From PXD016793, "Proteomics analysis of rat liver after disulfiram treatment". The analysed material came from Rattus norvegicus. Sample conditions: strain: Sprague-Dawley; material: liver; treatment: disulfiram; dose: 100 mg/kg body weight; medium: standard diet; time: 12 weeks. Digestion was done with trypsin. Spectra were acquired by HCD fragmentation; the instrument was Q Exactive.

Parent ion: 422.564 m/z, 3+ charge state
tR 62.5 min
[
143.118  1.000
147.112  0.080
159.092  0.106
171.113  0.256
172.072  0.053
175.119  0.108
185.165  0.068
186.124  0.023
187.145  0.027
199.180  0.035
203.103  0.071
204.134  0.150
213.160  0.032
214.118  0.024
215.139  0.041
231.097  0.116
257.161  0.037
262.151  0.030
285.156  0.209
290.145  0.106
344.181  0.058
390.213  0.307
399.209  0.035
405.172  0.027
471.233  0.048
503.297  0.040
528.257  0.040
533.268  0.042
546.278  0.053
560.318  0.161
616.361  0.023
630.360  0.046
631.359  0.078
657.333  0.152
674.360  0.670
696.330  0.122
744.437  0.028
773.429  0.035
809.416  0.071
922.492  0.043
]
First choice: ITELLYKDDR - 90%
Elemental formula: C56H92N14O19
Cleavages seen: 8 of 9
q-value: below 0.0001
Neutral mass: 1264.670 Da
Ion assignments: 175.119 (y1+); 290.145 (y2+); 405.172 (y3+); 533.268 (y4+); 696.330 (y5+); 809.416 (y6+); 922.492 (y7+); 215.139 (b2+); 344.181 (b3+); 546.278 (b9++); 187.145 (a2+)